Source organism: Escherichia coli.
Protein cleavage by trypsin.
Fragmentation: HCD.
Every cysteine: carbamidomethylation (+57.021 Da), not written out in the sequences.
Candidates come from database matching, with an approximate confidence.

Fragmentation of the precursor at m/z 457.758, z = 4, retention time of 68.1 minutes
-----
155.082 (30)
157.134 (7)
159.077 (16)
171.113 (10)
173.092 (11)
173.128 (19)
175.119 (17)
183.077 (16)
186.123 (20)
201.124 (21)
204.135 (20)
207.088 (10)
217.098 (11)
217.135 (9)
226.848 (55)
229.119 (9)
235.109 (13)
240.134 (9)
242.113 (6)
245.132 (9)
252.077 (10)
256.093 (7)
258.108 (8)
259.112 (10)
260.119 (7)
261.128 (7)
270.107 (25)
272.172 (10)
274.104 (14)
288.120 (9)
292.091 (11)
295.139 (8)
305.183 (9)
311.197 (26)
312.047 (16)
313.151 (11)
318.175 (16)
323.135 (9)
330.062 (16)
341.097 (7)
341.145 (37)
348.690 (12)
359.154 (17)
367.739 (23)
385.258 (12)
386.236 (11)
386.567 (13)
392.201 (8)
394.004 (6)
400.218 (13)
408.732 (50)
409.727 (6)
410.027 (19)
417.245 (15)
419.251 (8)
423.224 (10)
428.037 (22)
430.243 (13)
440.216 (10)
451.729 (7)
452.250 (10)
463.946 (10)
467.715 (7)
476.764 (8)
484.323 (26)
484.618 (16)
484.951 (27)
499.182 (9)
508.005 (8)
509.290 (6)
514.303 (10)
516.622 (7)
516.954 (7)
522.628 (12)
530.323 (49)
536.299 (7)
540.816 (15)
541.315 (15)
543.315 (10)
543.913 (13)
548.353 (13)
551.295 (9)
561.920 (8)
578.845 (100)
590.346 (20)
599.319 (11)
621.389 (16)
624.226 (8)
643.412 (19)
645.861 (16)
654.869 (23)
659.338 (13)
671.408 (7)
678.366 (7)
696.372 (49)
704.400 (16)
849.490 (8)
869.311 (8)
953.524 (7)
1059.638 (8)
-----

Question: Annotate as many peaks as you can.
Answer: 175.119 y1 | 272.172 y2 | 385.258 y3 | 484.323 y4 | 621.389 y5 | 311.197 y5^2 | 367.739 y6^2 | 849.490 y7 | 1059.638 y9 | 530.323 y9^2 | 578.845 y10^2 | 386.236 y10^3 | 671.408 y12^2 | 514.303 y14^3 | 543.315 y15^3 | 288.120 b3 | 359.154 b4 | 183.077 b2-18 | 270.107 b3-18 | 341.145 b4-18 | 173.092 a2 | 260.119 a3 | 423.224 internal-PPLD | 386.567 y10^3 13C

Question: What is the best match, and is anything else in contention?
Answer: EASAQGKPPLDIHVLPR (secure, 99%)